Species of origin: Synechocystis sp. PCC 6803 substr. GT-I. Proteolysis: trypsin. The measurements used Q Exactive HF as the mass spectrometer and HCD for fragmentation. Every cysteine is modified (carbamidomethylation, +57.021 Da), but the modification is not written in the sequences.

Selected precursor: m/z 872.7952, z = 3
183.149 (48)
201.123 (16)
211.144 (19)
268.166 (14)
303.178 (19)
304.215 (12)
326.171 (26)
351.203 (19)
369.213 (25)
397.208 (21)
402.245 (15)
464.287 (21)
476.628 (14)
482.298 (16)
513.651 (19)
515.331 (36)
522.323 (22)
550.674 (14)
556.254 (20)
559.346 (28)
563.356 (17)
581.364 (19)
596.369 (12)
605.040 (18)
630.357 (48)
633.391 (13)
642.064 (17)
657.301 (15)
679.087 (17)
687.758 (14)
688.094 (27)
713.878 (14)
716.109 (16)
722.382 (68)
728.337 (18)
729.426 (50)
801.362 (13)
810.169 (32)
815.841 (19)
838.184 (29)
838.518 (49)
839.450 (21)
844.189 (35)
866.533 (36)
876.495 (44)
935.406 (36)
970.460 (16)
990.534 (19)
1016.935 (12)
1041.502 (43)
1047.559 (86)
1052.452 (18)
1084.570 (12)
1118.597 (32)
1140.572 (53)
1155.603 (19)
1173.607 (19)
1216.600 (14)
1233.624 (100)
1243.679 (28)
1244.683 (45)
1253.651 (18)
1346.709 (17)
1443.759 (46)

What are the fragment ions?
y2 +QR 303.178, y3 +V 402.245, y4 +L 515.331, y5 +D 630.357, y6 +V 729.426, y7 +F 876.495, y8 +N 990.534, y9 +G 1047.559, y10 +A 1118.597, y11 +N[Deamidated] 1233.624, y12 +I 1346.709, y13 +P 1443.759, y13^2 722.382, b3 +GPL 268.166, b4 +T 369.213, b5 +I 482.298, b6 +V 581.364, b12 1173.607, y11-17 1216.600, b4-18 351.203, b5-18 464.287, b6-18 563.356, b11-18 1084.570, b12-18 1155.603, int PL-28 183.149, int PL 211.144, int PIN[Deamidated] 326.171, int APIN[Deamidated] 397.208

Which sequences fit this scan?
GPLTIVVDGYSAPIN[Deamidated]AGNFVDLVQR, very high, 99%

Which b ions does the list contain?
b3, b4, b5, b6 and b12.

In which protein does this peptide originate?
Putative thylakoid lumen peptidyl-prolyl cis-trans isomerase sll0408 (sll0408, Q55118), residues 201 to 225.